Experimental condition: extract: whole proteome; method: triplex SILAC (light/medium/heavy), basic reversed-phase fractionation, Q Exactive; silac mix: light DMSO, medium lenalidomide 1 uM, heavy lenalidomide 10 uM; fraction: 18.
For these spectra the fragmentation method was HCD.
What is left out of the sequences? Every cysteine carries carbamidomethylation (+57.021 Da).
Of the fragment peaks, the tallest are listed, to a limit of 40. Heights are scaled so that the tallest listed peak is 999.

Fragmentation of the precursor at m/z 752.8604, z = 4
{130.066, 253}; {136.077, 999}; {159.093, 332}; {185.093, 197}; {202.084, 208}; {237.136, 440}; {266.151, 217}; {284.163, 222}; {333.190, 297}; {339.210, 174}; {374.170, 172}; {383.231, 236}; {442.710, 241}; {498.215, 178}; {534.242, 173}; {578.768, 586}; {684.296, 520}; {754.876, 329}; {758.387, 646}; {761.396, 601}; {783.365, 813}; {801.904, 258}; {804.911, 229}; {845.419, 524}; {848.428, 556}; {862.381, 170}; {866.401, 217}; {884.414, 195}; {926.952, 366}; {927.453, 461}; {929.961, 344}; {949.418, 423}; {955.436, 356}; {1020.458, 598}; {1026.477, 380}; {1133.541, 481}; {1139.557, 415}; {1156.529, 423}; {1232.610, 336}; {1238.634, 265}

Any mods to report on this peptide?
No reportable modification.

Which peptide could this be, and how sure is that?
1) VHCTWVTSNAYSSPSVVLASYNHDGTR (confidence 0.99)

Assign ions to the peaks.
333.190 y3 | 862.381 y7 | 949.418 y8 | 1020.458 y9 | 1133.541 y10 | 1232.610 y11 | 758.387 y14 2+ | 801.904 y15 2+ | 845.419 y16 2+ | 926.952 y17 2+ | 237.136 b2 | 498.215 b4 | 684.296 b5 | 783.365 b6 | 884.414 b7 | 442.710 b7 2+ | 1156.529 b10 | 578.768 b10 2+ | 866.401 b7-H2O | 534.242 b9-H2O 2+ | 185.093 int SP | 202.084 int SN | 266.151 int PSV-H2O | 284.163 int PSV | 374.170 int TSNA | 383.231 int PSVV | 136.077 imm. Y | 159.093 imm. W | 927.453 y17 2+ 13C

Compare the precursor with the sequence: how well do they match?
The theoretical m/z is 752.8543, which gives an error of +8.0 ppm.

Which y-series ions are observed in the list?
y3, y7, y8, y9, y10, y11, y14, y15, y16 and y17.

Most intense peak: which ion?
The ion at m/z 136.077 is imm. Y, corresponding to the immonium ion of tyrosine.